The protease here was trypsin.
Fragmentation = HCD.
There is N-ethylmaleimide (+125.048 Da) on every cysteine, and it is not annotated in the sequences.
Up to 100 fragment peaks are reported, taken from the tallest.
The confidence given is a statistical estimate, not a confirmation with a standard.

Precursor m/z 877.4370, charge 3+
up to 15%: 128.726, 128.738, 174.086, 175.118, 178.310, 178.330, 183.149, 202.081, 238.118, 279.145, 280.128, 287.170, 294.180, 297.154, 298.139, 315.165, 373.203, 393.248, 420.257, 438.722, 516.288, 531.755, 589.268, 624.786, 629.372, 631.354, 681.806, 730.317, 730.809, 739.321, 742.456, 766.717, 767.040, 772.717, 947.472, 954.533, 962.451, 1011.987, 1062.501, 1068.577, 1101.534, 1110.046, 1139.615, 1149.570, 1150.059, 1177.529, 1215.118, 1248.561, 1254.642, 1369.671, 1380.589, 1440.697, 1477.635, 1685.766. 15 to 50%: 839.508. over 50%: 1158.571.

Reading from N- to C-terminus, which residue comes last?
R, arginine.

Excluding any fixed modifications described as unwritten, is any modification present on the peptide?
The answer is no.

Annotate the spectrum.
175.12 = y1 +R, 516.29 = y4 +NQV, 629.37 = y5 +L, 742.46 = y6 +I, 839.51 = y7 +P, 420.26 = y7(2+), 954.53 = y8 +D, 1068.58 = y9 +N, 1139.62 = y10 +A, 1254.64 = y11 +D, 1369.67 = y12 +D, 1440.70 = y13 +A, 962.45 = y17(2+), 1011.99 = y18(2+) +V, 1110.05 = y20(2+) +PV, 1158.57 = y21(2+) +P, 772.72 = y21(3+), 1215.12 = y22(2+) +L, 202.08 = b2 +NS, 315.17 = b3 +L, 1101.53 = y20-NH3(2+), 1149.57 = y21-H2O(2+), 1150.06 = y21-NH3(2+), 297.15 = b3-H2O, 298.14 = b3-NH3, 174.09 = a2, 287.17 = a3, 294.18 = int(PPV), 393.25 = int(PPVV), 631.35 = int(PPVVTH)

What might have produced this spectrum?
NSLPPVVTHNMADDANDPILNQVR
Posterior probability: 0.99